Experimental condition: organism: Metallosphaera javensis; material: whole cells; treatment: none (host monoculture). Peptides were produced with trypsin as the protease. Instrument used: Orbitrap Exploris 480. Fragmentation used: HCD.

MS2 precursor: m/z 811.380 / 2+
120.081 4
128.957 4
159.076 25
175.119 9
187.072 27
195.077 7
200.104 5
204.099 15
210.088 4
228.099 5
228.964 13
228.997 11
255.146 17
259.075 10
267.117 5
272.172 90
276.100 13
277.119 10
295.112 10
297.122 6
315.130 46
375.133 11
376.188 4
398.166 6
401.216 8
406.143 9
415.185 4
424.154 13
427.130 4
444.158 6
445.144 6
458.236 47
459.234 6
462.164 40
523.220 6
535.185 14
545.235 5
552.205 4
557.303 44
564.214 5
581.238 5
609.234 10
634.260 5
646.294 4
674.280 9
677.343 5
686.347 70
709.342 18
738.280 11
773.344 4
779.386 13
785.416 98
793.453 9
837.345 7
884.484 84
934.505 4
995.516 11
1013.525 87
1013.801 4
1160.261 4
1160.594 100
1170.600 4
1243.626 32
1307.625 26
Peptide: DAQM(+15.99)FEVVEVGEPR (prob. 0.99)
Modifications: oxidation on M4; Elemental formula: C69H108N18O25S; Theoretical neutral mass: 1620.7454 Da; Intensity explained: 88%; Observed mass: 1620.745 Da; Stretches of unproven order: D1-A2
Peak annotations: {"120.08": "immonium F", "159.08": "a2", "175.12": "y1", "187.07": "b2", "200.10": "AQ internal", "255.15": "y2-NH3", "267.12": "M(+15.99)F-CO internal", "272.17": "y2", "276.10": "QM(+15.99) internal", "277.12": "FE internal", "295.11": "M(+15.99)F internal", "297.12": "b3-H2O", "315.13": "b3", "376.19": "FEV internal", "398.17": "b4-CH4SO", "401.22": "y3", "406.14": "M(+15.99)FE-H2O internal", "415.19": "EVGE internal", "424.15": "M(+15.99)FE internal", "444.16": "b4-H2O", "445.14": "b4-NH3", "458.24": "y4", "462.16": "b4", "523.22": "M(+15.99)FEV internal", "545.24": "b5-CH4SO", "557.30": "y5", "581.24": "a5", "609.23": "b5", "674.28": "b6-CH4SO", "686.35": "y6", "709.34": "y12-H2O^2+", "738.28": "b6", "773.34": "b7-CH4SO", "779.39": "p-CH4SO^2+", "785.42": "y7", "837.35": "b7", "884.48": "y8", "995.52": "y9-H2O", "1013.53": "y9", "1160.59": "y10", "1243.63": "y11-CH4SO", "1307.63": "y11"}